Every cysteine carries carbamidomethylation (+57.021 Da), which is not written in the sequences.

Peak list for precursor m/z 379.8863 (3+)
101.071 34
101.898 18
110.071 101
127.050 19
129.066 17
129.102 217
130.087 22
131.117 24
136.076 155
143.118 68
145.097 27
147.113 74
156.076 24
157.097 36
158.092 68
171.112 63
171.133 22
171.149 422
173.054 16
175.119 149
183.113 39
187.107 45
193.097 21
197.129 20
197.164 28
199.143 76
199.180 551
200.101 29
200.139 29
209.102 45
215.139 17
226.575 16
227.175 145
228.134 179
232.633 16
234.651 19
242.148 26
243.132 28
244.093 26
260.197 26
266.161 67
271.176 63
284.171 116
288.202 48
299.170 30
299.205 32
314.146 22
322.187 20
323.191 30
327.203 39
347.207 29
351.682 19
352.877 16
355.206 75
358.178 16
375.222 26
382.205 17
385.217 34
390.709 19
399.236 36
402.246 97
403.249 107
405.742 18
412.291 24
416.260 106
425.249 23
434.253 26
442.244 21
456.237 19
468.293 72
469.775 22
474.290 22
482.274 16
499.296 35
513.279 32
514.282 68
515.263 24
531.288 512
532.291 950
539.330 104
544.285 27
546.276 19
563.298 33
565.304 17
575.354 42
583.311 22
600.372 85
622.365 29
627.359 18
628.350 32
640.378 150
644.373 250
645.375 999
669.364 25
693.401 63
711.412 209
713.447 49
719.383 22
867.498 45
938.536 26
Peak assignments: y(1) +R at 175.119 | y(2) +L at 288.202 | y(3) +Q at 416.260 | y(4) +M[Oxidation] at 563.298 | b(4) at 412.291 | b(5) +Y at 575.354 | b(8)(2+) +M[Oxidation]QL at 482.274 | y(1)-17 at 158.092 | y(2)-17 at 271.176 | y(3)-17 at 399.236 | y(4)-64 at 499.296 | y(6)-64 at 719.383 | imm(Q) at 101.071 | imm(Y) at 136.076
ID: KILGYM[Oxidation]QLR (90%)
PTMs: oxidation on M6 | Formula: C51H88N14O13S | Calculated mass: 1136.6376 Da | Mass error: -0.5 ppm | Explained intensity: 10% | Precursor neutral mass: 1136.637 Da | Residues whose order the peaks leave open: K1-G4

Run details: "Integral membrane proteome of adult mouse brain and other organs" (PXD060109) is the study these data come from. Origin (species): Mus musculus. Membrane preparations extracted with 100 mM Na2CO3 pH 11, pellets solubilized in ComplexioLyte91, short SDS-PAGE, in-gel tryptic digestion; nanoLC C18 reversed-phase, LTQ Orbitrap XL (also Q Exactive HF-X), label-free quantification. The sample: genotype: wild type; material: heart; extract: integral membrane fraction (carbonate-extracted); time: adult. Digested with trypsin.